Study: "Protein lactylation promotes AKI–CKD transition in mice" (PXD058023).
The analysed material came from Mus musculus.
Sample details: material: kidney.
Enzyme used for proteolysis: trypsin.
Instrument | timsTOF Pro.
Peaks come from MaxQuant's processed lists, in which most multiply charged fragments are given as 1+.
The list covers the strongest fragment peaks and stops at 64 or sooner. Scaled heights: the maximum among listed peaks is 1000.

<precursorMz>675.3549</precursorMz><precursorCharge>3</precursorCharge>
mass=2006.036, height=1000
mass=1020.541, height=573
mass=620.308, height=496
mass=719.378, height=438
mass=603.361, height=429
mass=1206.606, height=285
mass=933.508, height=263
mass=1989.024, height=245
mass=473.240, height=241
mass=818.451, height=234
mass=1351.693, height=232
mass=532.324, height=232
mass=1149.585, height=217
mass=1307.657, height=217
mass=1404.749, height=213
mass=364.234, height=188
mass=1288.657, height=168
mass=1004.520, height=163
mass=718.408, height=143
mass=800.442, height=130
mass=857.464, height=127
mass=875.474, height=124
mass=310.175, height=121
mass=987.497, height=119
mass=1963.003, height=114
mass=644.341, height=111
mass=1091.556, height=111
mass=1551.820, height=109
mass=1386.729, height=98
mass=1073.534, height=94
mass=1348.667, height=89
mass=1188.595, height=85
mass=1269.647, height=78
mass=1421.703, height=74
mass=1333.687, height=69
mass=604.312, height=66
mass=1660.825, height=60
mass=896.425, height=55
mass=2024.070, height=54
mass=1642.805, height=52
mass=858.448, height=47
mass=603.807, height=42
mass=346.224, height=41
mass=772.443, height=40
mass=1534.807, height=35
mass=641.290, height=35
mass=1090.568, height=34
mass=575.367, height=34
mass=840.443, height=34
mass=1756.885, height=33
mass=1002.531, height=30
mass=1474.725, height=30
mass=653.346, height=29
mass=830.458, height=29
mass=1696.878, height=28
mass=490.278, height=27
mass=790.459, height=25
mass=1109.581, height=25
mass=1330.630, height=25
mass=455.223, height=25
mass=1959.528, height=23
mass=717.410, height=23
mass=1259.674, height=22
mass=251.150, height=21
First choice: HLIPAANTGESK[hydroxyisobutyryl]VFYYK, probability 90%
Modifications: hydroxyisobutyrylation on K12
Elemental formula: C95H142N22O27
Monoisotopic mass: 2023.0415 Da
Matched intensity: 71%
Protein's organism: Mus musculus
Measured neutral mass: 2023.043 Da
Matched peaks:
mass=2006.036, height=1000 <n/a>
mass=1020.541, height=573 <y7>
mass=620.308, height=496 <y4>
mass=719.378, height=438 <y5>
mass=603.361, height=429 <b6>
mass=1206.606, height=285 <y9>
mass=933.508, height=263 <y6>
mass=1989.024, height=245 <n/a>
mass=473.240, height=241 <y3>
mass=818.451, height=234 <b8>
mass=1351.693, height=232 <n/a>
mass=532.324, height=232 <b5>
mass=1149.585, height=217 <y8>
mass=1307.657, height=217 <y10>
mass=1404.749, height=213 <b13>
mass=364.234, height=188 <b3>
mass=1288.657, height=168 <b12-17>
mass=1004.520, height=163 <b10>
mass=718.408, height=143 <n/a>
mass=800.442, height=130 <b8-18>
mass=857.464, height=127 <b9-18>
mass=875.474, height=124 <b9>
mass=310.175, height=121 <y2>
mass=987.497, height=119 <b10-17>
mass=1963.003, height=114 <n/a>
mass=644.341, height=111 <b12-18^2>
mass=1091.556, height=111 <b11>
mass=1551.820, height=109 <b14>
mass=1386.729, height=98 <b13-18>
mass=1073.534, height=94 <b11-18>
mass=1348.667, height=89 <n/a>
mass=1188.595, height=85 <y9-18>
mass=1269.647, height=78 <n/a>
mass=1421.703, height=74 <y11>
mass=1333.687, height=69 <n/a>
mass=604.312, height=66 <n/a>
mass=1660.825, height=60 <y14>
mass=896.425, height=55 <n/a>
mass=2024.070, height=54 <n/a>
mass=1642.805, height=52 <y14-18>
mass=858.448, height=47 <b9-17>
mass=603.807, height=42 <y9^2>
mass=346.224, height=41 <b3-18>
mass=772.443, height=40 <n/a>
mass=1534.807, height=35 <n/a>
mass=641.290, height=35 <n/a>
mass=1090.568, height=34 <n/a>
mass=575.367, height=34 <a6>
mass=840.443, height=34 <n/a>
mass=1756.885, height=33 <y15-17>
mass=1002.531, height=30 <y7-18>
mass=1474.725, height=30 <y12-18>
mass=653.346, height=29 <b12^2>
mass=830.458, height=29 <n/a>
mass=1696.878, height=28 <b15-18>
mass=490.278, height=27 <n/a>
mass=790.459, height=25 <a8>
mass=1109.581, height=25 <n/a>
mass=1330.630, height=25 <n/a>
mass=455.223, height=25 <int. PAANT>
mass=1959.528, height=23 <n/a>
mass=717.410, height=23 <b7>
mass=1259.674, height=22 <n/a>
mass=251.150, height=21 <b2>